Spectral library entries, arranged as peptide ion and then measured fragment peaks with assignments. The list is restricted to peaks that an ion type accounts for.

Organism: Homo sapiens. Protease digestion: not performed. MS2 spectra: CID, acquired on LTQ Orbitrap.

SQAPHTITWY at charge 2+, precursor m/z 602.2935
(216.098,34.7) (b(2))
(368.160,35.9) (y(2))
(502.751,55.5) (b(9)-H2O^2)
(511.756,99.2) (b(9)^2)
(593.291,34.5) (prec-H2O^2)
(735.379,67.9) (b(7))
(836.426,100.0) (b(8))
(917.450,45.9) (y(7))
(988.488,80.4) (y(8))
(1022.506,94.6) (b(9))
Conf.: 0.99